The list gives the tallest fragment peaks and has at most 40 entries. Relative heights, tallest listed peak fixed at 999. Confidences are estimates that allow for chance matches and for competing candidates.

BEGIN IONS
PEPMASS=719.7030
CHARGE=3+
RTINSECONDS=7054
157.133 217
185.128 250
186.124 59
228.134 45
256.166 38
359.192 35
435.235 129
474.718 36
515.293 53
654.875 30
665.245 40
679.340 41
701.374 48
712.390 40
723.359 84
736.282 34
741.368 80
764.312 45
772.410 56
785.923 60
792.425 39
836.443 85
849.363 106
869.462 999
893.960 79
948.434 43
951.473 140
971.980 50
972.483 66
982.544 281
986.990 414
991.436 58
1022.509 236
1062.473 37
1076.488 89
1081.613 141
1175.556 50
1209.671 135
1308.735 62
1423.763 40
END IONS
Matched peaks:
y3+: 359.192
y4+: 515.293
y5+: 701.374
y6+: 772.410
y7+: 869.462
y7++: 435.235
y8+: 982.544
y9+: 1081.613
y10+: 1209.671
y11+: 1308.735
y11++: 654.875
y12+: 1423.763
y12++: 712.390
y13++: 785.923
y14++: 836.443
y15++: 893.960
y16++: 951.473
y17++: 986.990
y18++: 1022.509
b2+: 185.128
b3+: 256.166
b8+: 849.363
b9+: 948.434
b10+: 1076.488
b11+: 1175.556
a2+: 157.133
int(VQ): 228.134
int(PAWRPD): 723.359
Best hit: IAADDTFDVQVLPAWRPDK
Posterior probability: 0.99
Chemical formula: C98H149N25O30
Theoretical neutral mass: 2156.0902 Da
Mass error: -1.4 ppm
Intensity explained: 87%
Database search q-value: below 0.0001
Protein: Uronate isomerase (uxaC, C0D8N1)
Residues: 169-187
Neutral mass: 2156.087 Da
Order not shown by the fragments: P17-K19

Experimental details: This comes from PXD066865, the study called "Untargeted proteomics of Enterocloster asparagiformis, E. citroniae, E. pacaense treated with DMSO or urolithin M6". Conditions of this sample: material: cell lysate; treatment: vehicle (DMSO); time: 4 h. Proteolysis was carried out with trypsin. Spectrometer: Orbitrap Fusion.